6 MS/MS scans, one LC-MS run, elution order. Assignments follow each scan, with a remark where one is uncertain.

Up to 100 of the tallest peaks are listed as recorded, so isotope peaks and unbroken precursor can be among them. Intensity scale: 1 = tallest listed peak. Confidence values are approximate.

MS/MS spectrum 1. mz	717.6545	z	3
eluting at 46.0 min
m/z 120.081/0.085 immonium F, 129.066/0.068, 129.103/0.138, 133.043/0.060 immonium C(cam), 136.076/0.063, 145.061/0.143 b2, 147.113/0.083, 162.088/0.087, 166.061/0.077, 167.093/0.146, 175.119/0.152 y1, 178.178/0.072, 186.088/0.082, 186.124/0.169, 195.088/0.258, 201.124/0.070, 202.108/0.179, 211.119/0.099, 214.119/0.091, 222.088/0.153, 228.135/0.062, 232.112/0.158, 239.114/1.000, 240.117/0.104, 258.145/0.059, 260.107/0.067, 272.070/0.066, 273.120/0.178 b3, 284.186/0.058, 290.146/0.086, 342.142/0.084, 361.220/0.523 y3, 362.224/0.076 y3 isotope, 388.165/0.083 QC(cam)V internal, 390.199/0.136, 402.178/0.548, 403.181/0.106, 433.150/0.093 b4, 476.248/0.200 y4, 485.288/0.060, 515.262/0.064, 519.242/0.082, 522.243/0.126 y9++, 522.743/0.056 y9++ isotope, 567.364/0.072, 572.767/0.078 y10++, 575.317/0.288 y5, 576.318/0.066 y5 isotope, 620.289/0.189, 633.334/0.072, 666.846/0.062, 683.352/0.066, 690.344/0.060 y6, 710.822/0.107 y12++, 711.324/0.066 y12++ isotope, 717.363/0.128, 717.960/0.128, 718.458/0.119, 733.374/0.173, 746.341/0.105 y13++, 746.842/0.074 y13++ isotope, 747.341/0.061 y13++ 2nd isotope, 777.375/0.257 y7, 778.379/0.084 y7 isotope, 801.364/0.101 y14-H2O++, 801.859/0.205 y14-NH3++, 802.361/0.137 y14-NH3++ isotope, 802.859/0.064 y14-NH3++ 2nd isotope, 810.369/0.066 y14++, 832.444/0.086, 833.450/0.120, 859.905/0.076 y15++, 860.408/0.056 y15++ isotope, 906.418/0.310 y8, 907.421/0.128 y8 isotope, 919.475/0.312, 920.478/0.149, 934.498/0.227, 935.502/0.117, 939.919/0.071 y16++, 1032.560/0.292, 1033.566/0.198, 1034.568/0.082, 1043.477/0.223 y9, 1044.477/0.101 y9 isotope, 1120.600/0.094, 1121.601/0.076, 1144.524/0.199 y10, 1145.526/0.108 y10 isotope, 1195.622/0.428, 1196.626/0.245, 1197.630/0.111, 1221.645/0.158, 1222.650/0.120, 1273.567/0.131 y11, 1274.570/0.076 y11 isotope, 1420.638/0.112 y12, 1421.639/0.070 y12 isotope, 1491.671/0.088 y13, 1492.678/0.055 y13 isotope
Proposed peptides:
  SGQC(cam)VQAFETHESDVN(deam)SVR [99%]
Intensity explained: 39%
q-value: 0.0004
Precursor neutral mass: 2149.942 Da

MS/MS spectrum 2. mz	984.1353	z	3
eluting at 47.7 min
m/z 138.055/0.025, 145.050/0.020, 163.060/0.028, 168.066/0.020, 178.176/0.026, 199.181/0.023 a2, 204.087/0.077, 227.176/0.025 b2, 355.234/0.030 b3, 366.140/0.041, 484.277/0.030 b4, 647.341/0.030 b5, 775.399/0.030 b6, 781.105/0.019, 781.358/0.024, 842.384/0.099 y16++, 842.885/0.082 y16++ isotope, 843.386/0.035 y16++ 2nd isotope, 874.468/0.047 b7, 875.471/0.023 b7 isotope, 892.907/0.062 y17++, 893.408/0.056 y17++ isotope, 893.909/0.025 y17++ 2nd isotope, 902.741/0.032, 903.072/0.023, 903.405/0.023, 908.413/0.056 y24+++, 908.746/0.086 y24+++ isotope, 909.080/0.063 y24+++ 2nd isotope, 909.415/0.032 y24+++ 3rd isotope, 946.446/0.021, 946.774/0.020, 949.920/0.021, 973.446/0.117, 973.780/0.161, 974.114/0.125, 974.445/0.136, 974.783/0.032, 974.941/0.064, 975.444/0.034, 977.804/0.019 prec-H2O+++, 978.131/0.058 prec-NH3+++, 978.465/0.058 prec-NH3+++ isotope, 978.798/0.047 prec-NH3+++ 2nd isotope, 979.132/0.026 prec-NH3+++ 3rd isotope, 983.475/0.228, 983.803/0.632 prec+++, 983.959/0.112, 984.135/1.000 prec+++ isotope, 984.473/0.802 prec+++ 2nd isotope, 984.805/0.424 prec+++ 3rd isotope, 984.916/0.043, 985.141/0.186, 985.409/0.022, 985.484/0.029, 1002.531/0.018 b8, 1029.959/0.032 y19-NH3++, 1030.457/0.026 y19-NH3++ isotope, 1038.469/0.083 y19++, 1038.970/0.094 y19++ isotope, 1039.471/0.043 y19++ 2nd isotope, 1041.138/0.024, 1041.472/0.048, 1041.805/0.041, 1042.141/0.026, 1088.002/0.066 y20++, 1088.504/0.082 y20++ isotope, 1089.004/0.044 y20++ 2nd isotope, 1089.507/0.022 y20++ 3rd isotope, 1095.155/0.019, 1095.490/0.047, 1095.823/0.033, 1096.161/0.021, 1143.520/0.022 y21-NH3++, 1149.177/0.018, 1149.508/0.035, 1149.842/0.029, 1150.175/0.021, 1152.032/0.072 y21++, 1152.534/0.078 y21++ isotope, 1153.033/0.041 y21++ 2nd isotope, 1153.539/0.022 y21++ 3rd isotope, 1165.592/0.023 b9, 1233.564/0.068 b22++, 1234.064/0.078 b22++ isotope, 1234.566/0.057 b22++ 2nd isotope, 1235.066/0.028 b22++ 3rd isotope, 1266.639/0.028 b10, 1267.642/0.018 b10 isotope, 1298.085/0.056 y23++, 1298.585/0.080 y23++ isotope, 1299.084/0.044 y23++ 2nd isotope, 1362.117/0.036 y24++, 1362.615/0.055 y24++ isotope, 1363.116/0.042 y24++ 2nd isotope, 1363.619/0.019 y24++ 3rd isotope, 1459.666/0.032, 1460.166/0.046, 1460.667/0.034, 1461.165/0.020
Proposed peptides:
  ILQEYQVQYTPQGDSDDGKGN(deam)QTVHK isolated at M+1 [90%]
Intensity explained: 71%
Precursor neutral mass: 2949.384 Da (M+1 peak)

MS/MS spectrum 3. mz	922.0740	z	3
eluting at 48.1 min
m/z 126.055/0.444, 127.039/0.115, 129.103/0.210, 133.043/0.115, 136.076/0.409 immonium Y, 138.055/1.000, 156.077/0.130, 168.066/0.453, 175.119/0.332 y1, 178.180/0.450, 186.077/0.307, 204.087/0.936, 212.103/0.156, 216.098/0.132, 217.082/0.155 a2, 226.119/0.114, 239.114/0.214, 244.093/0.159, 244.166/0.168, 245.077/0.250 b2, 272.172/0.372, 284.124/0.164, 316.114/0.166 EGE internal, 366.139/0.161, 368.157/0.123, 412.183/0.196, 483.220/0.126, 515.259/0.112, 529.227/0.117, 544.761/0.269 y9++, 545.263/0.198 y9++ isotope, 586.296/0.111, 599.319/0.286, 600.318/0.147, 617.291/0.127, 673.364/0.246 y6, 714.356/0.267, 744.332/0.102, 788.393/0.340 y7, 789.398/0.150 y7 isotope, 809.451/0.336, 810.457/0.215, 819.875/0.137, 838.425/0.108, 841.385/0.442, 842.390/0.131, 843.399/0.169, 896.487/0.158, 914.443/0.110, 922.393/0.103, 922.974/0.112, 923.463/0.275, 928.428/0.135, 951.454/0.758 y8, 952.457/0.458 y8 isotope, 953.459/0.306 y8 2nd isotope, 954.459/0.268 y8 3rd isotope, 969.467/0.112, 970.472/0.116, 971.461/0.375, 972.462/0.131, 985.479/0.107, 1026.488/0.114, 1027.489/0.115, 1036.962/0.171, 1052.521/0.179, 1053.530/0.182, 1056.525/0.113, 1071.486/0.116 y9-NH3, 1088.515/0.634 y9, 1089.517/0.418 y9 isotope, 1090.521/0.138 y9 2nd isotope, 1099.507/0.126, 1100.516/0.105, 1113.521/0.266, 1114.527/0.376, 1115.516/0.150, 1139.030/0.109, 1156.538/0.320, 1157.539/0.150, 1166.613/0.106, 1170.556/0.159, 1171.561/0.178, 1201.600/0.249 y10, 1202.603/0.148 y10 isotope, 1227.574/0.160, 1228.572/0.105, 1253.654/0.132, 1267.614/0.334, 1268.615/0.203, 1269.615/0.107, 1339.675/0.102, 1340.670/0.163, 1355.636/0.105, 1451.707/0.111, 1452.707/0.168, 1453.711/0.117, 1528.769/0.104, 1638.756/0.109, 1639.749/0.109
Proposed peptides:
  DENEGENKEEDSSVIHYDNEAIAR isolated at M+1 [80%]
  DENEGEN(deam)KEEDSSVIHYDNEAIAR [5%]
A deamidated peptide is hard to tell from a heavier isotope of the unmodified one.
Precursor neutral mass: 2763.200 Da (M+1 peak)

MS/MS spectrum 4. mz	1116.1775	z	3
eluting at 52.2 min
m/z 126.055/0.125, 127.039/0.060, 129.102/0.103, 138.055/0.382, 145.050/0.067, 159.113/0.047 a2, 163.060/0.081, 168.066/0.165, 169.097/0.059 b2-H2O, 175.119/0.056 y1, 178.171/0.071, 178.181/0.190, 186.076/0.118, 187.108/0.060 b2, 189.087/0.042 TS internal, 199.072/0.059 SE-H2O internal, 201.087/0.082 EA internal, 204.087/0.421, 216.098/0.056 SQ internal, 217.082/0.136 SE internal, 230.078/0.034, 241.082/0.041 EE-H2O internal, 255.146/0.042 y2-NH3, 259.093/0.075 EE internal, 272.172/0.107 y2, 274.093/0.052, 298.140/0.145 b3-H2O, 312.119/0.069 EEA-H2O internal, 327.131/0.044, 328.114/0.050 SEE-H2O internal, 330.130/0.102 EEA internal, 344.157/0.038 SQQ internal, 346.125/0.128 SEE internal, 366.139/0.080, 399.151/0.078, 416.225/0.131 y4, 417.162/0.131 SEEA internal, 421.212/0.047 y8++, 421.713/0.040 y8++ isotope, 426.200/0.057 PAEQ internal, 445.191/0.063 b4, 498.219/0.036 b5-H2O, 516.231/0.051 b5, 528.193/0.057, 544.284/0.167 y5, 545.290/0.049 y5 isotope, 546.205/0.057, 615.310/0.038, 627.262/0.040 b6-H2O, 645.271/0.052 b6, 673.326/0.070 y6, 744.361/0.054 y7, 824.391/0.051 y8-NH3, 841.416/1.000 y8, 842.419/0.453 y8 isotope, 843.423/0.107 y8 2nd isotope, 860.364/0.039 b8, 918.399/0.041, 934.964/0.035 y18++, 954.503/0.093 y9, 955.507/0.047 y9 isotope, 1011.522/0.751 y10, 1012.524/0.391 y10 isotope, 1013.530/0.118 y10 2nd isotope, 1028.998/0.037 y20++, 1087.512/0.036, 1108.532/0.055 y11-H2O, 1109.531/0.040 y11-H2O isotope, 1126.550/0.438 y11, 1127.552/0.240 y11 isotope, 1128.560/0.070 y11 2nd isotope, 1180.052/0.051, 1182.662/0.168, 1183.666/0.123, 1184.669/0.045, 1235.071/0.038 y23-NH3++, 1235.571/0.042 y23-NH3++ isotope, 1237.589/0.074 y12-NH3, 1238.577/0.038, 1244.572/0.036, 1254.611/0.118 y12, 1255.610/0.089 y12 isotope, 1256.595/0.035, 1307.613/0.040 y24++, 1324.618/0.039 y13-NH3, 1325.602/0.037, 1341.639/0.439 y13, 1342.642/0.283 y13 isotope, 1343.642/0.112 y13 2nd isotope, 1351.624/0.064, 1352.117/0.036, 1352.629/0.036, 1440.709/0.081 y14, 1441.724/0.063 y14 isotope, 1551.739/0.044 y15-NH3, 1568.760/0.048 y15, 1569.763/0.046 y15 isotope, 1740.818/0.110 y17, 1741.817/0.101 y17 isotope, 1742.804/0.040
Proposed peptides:
  VSEEAESQQWDTSKGDQVSQN(deam)GLPAEQGSPR isolated at M+1 [90%]
Intensity explained: 73%
Precursor neutral mass: 3345.511 Da (M+1 peak)

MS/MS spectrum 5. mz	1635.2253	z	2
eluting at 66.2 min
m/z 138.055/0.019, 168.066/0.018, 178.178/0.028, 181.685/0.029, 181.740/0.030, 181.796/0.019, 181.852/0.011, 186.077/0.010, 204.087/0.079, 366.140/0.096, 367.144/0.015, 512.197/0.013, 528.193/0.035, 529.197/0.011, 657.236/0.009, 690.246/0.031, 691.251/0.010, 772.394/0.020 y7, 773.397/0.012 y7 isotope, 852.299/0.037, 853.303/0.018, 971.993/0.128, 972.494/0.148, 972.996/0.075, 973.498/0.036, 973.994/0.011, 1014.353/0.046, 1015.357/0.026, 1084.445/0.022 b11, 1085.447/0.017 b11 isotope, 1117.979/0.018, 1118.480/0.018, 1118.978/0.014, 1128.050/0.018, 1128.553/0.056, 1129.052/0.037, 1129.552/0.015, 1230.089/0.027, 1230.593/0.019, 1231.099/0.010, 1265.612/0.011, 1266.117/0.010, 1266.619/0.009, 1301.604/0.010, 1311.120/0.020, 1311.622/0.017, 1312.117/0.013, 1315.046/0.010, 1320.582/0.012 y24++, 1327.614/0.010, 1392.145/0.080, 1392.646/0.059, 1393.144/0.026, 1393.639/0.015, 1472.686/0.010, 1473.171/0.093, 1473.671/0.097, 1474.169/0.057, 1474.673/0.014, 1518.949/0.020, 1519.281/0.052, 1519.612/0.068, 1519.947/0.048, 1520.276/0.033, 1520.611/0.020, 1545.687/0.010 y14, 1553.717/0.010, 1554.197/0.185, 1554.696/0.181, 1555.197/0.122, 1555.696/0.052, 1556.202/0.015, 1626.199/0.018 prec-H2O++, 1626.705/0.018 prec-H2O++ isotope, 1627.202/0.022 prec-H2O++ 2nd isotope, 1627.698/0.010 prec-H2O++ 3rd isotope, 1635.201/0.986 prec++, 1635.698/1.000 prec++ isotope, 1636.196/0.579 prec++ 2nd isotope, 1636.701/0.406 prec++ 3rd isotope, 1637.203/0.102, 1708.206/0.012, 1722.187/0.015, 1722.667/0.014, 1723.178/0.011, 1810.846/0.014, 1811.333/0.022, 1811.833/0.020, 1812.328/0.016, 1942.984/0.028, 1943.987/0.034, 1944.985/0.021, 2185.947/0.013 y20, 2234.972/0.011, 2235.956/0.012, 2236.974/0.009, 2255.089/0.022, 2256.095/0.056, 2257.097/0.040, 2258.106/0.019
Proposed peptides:
  GEAGGEEPEEVPEEGLDEDVEQ(deam)GDPSGDLQR [35%]
  WSAEASGKPSPSDPGSGTATMMNSSSRGSSPTR isolated at M+1 [15%]
  GEAGGEEPEEVPEEGLDEDVEQGDPSGDLQR isolated at M+1 [15%]
Precursor neutral mass: 3268.436 Da

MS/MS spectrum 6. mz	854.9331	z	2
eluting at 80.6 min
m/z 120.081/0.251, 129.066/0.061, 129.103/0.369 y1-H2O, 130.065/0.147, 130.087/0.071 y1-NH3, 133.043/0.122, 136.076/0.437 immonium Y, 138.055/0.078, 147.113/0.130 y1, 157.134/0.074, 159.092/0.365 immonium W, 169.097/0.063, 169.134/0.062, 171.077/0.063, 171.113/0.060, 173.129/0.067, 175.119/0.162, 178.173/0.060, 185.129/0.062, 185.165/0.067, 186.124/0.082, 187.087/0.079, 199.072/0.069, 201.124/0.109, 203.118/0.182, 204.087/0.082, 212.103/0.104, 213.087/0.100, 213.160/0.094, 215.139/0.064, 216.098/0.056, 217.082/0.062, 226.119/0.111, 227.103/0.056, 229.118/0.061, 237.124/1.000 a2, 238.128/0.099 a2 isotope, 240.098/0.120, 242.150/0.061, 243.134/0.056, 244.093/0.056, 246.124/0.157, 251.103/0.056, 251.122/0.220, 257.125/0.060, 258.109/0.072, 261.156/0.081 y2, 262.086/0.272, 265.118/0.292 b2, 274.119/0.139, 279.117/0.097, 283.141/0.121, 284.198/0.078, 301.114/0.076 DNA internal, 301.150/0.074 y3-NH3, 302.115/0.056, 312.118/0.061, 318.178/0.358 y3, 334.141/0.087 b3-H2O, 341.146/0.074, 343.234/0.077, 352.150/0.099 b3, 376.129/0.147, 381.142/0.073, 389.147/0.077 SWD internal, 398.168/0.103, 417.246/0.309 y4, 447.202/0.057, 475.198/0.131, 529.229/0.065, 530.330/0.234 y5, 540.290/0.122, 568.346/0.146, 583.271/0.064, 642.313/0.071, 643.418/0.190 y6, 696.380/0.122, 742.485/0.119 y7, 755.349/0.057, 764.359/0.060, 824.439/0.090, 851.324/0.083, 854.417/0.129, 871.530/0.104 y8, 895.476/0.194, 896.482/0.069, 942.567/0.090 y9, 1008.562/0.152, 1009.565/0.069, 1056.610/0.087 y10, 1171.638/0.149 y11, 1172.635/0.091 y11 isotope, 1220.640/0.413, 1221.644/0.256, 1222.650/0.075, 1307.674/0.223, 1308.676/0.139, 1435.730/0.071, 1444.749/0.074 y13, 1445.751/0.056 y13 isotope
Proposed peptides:
  TYSWDNAQ(deam)VILVGNK [50%]
  TYSWDNAQ(deam)VLLVGNK [50%]
The sequence fits with Ile and with Leu.
Precursor neutral mass: 1707.852 Da

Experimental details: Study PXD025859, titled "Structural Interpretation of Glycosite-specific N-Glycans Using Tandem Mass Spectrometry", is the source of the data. The sample: organism: Mus musculus; material: brain; treatment: hexosaminidase. The proteins had been digested by trypsin. The fragmentation method was HCD, and the measurements were made on Orbitrap Fusion Lumos.